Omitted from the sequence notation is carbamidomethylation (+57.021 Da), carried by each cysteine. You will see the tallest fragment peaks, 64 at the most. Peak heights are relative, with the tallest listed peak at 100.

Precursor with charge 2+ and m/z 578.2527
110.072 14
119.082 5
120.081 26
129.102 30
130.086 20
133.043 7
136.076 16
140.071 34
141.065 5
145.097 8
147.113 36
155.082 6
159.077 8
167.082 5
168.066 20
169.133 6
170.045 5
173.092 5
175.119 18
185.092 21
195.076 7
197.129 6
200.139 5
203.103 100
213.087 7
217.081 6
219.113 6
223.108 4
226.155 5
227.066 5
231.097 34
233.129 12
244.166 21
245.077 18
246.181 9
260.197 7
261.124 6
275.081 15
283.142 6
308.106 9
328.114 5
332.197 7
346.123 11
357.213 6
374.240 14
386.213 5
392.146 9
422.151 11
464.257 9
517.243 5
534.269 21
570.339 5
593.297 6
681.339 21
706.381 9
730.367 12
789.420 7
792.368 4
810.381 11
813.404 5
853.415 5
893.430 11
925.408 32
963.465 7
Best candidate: TEDEFCNIK
How sure: 0.99
Formula: C48H74N12O19S | Theoretical neutral mass: 1154.4914 Da | Share of listed intensity explained: 57% | Order not fixed by the main ion series: T1-E2
Identified fragments: y1 = 147.11; y2 = 260.20; y3 = 374.24; y4 = 534.27; y5 = 681.34; y6 = 810.38; y7 = 925.41; b2 = 231.10; b3 = 346.12; y1-18 = 129.10; y1-17 = 130.09; y3-17 = 357.21; y4-17 = 517.24; y6-18 = 792.37; b2-18 = 213.09; b3-18 = 328.11; a2 = 203.10; int ED-28 = 217.08; int ED-18 = 227.07; int ED = 245.08; int CN = 275.08; int FC = 308.11; int DEF = 392.15; int FCN = 422.15; immonium F = 120.08; immonium C(cam) = 133.04

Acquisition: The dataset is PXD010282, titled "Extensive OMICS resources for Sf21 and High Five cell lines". Organisms in this study: Spodoptera frugiperda and Trichoplusia ni. Enzyme: trypsin. Where isotope peaks gave a fragment's charge, it was converted to its singly charged m/z.